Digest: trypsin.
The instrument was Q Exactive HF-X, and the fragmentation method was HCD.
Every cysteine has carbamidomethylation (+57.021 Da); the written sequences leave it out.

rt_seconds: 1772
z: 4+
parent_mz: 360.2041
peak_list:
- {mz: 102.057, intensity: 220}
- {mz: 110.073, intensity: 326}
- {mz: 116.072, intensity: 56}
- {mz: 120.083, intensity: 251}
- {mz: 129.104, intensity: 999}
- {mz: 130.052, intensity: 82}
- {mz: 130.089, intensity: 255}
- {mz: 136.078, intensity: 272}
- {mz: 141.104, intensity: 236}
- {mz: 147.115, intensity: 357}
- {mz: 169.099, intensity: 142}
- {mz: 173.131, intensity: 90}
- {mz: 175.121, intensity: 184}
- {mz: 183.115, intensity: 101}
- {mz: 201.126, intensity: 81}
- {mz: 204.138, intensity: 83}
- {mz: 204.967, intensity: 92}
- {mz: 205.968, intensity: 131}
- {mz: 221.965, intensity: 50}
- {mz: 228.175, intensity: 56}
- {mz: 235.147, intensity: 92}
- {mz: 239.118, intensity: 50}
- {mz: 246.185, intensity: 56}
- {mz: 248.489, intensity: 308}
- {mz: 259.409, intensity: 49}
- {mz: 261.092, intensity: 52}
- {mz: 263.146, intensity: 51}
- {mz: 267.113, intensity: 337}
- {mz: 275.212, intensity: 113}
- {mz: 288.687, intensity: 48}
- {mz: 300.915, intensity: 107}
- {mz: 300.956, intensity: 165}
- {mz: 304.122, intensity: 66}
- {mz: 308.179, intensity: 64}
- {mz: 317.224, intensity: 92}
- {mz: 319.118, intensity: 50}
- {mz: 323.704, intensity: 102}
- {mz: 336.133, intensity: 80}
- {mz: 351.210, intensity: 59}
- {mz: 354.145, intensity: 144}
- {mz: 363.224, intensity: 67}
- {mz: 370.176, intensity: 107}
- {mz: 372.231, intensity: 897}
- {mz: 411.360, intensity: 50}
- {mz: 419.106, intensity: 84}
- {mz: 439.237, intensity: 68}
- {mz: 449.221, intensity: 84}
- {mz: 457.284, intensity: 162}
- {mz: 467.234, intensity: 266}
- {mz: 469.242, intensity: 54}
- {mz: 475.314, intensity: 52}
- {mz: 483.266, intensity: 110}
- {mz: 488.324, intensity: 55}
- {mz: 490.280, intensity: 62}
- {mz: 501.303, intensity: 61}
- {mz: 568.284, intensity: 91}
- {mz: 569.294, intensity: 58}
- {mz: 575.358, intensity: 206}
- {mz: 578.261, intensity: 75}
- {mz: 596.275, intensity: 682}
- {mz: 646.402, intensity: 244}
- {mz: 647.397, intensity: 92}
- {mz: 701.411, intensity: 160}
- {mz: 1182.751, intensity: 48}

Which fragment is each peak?
y1 at 147.115, y2 at 275.212, y4 at 488.324, y5 at 575.358, y6 at 646.402, y6^2+ at 323.704, y7^2+ at 372.231, y7^3+ at 248.489, b2 at 267.113, b3 at 354.145, b4 at 467.234, b5 at 596.275, y1-H2O at 129.104, y1-NH3 at 130.089, y7-H2O^2+ at 363.224, b3-H2O at 336.133, b4-H2O at 449.221, b5-H2O at 578.261, a2 at 239.118, a4 at 439.237, a5 at 568.284, PA-CO internal at 141.104, PA internal at 169.099, SL-CO internal at 173.131, SL-H2O internal at 183.115, SL internal at 201.126, VK internal at 228.175, PASN internal at 370.176, immonium E at 102.057, immonium H at 110.073

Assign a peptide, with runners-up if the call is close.
HESLEVPASNVKK (prob. 99%)

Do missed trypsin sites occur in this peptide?
1: after K12.

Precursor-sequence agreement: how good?
Calculated m/z 360.1979 implies an error of +17.3 ppm.

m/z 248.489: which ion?
m/z 248.489: y7^3+, the last 7 residues (PASNVKK), charge 3+.

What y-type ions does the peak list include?
y1, y2, y4, y5, y6 and y7.